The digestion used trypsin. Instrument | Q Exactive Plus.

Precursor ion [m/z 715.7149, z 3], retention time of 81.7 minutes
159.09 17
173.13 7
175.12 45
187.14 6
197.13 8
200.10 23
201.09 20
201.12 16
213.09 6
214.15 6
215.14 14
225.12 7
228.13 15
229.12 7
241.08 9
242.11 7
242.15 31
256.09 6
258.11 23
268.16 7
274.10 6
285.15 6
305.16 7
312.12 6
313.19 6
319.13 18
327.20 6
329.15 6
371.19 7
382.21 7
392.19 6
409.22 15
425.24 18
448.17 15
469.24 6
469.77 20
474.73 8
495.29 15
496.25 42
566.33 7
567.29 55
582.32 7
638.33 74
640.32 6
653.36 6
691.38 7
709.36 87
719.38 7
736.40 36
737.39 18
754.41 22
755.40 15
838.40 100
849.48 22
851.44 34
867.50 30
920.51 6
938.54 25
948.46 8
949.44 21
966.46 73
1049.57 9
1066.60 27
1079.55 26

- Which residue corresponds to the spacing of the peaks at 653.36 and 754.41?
  For a gap of 101.05, the match is threonine (T), with residue mass 101.05.

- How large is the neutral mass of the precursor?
  2144.123 Da, obtained as 3 × (m/z − 1.00728).

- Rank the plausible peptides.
  1) SPGINLATLAQLQEAAASSFR: 99%

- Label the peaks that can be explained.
  175.12 is y1; 187.14 is int. TL-CO; 197.13 is int. TL-H2O; 200.10 is int. AQ; 201.09 is int. EA; 214.15 is int. QL-CO; 215.14 is int. TL; 228.13 is int. IN; 242.11 is b3; 242.15 is int. QL; 258.11 is int. QE; 268.16 is int. PGI; 285.15 is int. GIN; 305.16 is y2-NH3; 313.19 is int. LAQ; 329.15 is int. QEA; 371.19 is int. LQE; 382.21 is int. PGIN; 392.19 is y3-NH3; 409.22 is y3; 469.24 is b5; 474.73 is y9-H2O++; 495.29 is int. PGINL; 496.25 is y4; 566.33 is int. PGINLA; 567.29 is y5; 582.32 is b6; 638.33 is y6; 653.36 is b7; 709.36 is y7; 736.40 is b8-H2O; 737.39 is b8-NH3; 754.41 is b8; 838.40 is y8; 849.48 is b9-H2O; 867.50 is b9; 938.54 is b10; 948.46 is y9-H2O; 949.44 is y9-NH3; 966.46 is y9; 1049.57 is b11-NH3; 1066.60 is b11; 1079.55 is y10

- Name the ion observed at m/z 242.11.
  m/z 242.11 corresponds to b3, i.e. the first 3 residues (SPG), charge 1+.

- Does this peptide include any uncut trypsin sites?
  None.

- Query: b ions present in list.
  b3, b5, b6, b7, b8, b9, b10 and b11.

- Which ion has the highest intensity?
  m/z 838.40 is identified as y8, representing the last 8 residues (EAAASSFR), charge 1+.